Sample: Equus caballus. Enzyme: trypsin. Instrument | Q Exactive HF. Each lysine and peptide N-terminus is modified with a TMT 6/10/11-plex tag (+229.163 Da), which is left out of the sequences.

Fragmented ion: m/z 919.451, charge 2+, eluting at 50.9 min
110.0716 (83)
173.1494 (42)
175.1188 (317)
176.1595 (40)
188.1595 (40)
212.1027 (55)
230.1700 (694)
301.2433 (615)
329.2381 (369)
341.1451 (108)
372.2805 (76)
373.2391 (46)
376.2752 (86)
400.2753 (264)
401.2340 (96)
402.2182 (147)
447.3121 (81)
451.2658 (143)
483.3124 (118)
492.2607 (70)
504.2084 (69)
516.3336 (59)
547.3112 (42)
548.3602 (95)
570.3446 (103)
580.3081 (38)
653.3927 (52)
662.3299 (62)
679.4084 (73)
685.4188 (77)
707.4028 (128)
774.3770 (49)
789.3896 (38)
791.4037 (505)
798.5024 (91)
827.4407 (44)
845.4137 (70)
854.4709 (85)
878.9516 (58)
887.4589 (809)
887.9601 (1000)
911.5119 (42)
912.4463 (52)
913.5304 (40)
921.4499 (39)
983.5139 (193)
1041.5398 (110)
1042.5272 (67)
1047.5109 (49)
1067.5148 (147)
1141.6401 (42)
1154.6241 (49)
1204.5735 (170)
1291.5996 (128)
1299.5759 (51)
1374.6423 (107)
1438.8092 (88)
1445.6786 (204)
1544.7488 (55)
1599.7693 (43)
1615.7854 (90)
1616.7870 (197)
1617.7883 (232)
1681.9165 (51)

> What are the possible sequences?
1. VAM[+15.9949]SHFEPNEYIR (very high, 99%)

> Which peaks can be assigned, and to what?
110.0716: H immonium; 175.1188: y1; 230.1700: whole tag; 301.2433: a1; 329.2381: b1; 341.1451: int(EPN); 372.2805: a2; 400.2753: b2; 451.2658: y3; 483.3124: b3-CH4SO; 504.2084: int(PNEY); 547.3112: b3; 570.3446: b4-CH4SO; 580.3081: y4; 707.4028: b5-CH4SO; 774.3770: y6-NH3; 791.4037: y6; 854.4709: b6-CH4SO; 887.4589: precursor-CH4SO^2; 887.9601: precursor-CH4SO^2 13C; 983.5139: b7-CH4SO; 1047.5109: b7; 1067.5148: y8; 1204.5735: y9; 1291.5996: y10; 1374.6423: y11-CH4SO; 1445.6786: y12-CH4SO